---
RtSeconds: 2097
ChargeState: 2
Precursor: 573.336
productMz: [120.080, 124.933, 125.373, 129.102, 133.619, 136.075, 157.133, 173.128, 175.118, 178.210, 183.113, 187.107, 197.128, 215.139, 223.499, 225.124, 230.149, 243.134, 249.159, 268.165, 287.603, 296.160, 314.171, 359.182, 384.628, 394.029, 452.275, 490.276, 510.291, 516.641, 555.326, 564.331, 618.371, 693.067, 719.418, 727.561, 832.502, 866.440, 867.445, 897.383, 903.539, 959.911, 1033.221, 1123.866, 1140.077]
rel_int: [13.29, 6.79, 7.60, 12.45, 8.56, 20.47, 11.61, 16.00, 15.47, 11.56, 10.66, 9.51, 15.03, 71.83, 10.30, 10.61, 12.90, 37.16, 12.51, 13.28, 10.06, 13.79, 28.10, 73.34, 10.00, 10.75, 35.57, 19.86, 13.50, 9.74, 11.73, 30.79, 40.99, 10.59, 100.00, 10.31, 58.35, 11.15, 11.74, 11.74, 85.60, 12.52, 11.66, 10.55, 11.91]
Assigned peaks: 175.118 is y1 +R, 490.276 is y3 +IW(ox), 618.371 is y4 +K, 719.418 is y5 +T, 832.502 is y6 +L, 903.539 is y7 +A, 452.275 is y7^2+, 243.134 is b2 +EL, 314.171 is b3 +A, 359.182 is y2-H2O, 225.124 is b2-H2O, 296.160 is b3-H2O, 510.291 is b5-H2O, 215.139 is a2, 564.331 is prec-H2O^2+, 230.149 is TK internal
What it could be:
* ELALTKIW(ox)R 0.75
Measured neutral mass: 1144.657 Da

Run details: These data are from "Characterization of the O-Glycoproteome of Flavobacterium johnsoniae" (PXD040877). Species: Flavobacterium johnsoniae UW101. Conditions of this sample: strain: UW101; extract: SDS-PAGE gel bands, trypsin digest. Digestion of the proteins employed trypsin. MS instrument: Orbitrap Fusion Lumos.